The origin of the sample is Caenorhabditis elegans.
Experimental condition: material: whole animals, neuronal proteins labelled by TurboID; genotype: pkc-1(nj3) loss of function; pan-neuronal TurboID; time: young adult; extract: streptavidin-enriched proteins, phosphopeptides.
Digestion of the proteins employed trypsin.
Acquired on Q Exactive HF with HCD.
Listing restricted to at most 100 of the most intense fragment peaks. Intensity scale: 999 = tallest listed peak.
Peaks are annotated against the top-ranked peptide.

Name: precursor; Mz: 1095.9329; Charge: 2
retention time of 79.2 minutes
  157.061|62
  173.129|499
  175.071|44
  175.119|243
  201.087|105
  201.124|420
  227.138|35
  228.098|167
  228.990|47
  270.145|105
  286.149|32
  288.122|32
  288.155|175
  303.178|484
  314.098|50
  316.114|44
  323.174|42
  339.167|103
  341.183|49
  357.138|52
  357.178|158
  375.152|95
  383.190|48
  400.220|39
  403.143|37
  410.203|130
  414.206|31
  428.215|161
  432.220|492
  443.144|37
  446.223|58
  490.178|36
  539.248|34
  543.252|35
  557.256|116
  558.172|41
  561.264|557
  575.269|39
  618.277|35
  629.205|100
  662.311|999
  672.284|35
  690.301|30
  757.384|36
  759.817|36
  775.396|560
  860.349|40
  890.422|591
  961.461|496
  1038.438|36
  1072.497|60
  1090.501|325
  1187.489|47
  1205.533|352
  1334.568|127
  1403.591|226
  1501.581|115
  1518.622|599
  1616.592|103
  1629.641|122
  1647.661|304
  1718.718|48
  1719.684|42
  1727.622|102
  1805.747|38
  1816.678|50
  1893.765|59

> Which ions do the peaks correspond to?
- 175.12: y1
- 303.18: y2
- 432.22: y3
- 561.26: y4
- 662.31: y5
- 775.40: y6
- 890.42: y7
- 961.46: y8
- 1090.50: y9
- 1205.53: y10
- 1334.57: y11
- 1501.58: y12
- 1616.59: y13
- 1816.68: y15
- 201.12: b2
- 288.16: b3
- 446.22: b5
- 575.27: b6
- 690.30: b7
- 286.15: y2-17
- 414.21: y3-18
- 543.25: y4-18
- 757.38: y6-18
- 1072.50: y9-18
- 1403.59: y12-98
- 1518.62: y13-98
- 759.82: y13-98(2+)
- 1647.66: y14-98
- 1727.62: y14-18
- 1805.75: y16-98
- 270.15: b3-18
- 357.18: b4-18
- 428.22: b5-18
- 557.26: b6-18
- 672.28: b7-18
- 173.13: a2
- 157.06: int SS-18
- 175.07: int SS
- 201.09: int AE
- 316.11: int AED
- 375.15: int SSAE
- 403.14: int SAED

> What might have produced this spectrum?
SLSSAEDS[Phospho]EDEADLTEEQR (confidence 99%)

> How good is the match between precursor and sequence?
The computed m/z is 1095.9315; the error is therefore +1.2 ppm.

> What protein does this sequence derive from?
Protein phosphatase inhibitor 2 (szy-2, Q9N537), residues 129 to 147.

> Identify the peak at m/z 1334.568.
Ion: y11. m/z: 1334.568. Corresponds to the last 11 residues (EDEADLTEEQR), charge 1+.

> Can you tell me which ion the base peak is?
Assignment for m/z 662.311: y5, i.e. the last 5 residues (TEEQR), charge 1+.